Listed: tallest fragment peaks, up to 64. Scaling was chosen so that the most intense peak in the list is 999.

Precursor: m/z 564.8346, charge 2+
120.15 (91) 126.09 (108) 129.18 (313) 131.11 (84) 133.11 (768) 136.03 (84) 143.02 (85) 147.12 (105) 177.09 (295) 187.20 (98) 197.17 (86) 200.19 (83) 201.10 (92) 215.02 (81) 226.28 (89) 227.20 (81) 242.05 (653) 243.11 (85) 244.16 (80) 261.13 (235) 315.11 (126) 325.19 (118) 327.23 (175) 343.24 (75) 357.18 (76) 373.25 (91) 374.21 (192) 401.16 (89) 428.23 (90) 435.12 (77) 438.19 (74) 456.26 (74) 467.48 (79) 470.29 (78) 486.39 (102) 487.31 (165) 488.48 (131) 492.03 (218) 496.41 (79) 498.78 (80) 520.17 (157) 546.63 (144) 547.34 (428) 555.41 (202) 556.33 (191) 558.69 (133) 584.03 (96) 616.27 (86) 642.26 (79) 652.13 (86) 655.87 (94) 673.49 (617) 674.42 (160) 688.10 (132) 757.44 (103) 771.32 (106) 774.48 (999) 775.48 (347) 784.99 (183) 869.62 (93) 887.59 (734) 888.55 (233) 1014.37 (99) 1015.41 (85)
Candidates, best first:
  AGILTGEILNK (prob. 99%)
Chemical formula: C50H89N13O16
Precursor mass error: -0.3 ppm
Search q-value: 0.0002
Species: Ruminiclostridium cellulolyticum
Ion assignments:
147.12  y1
261.13  y2
374.21  y3
487.31  y4
616.27  y5
673.49  y6
774.48  y7
887.59  y8
242.05  b3
456.26  b5
642.26  b7
357.18  y3-NH3
470.29  y4-NH3
757.44  y7-NH3
438.19  b5-H2O
327.23  a4
129.18  b2 or y1-H2O
674.42  y6 13C
775.48  y7 13C
888.55  y8 13C

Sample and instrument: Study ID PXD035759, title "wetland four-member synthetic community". Cell pellets lysed in SDS/DTT buffer at 60 °C, TCA/acetone precipitation, filter-aided sample preparation with Trypsin/LysC digestion; 2D-LC-MS/MS, label-free, on an Orbitrap instrument. Sample conditions: organism: Ruminiclostridium cellulolyticum + Desulfovibrio vulgaris + Methanospirillum hungatei + Methanosaeta concilii; strain: H10 + Hildenborough + JF-1 + GP6; material: cells (quad-culture cell pellet); medium: modified VM medium with 10 g/L cellulose. The enzyme used for digestion was trypsin. Which instrument and fragmentation? LTQ Orbitrap Elite and HCD. Fragments were measured at unit resolution, so match them within 0.5 m/z.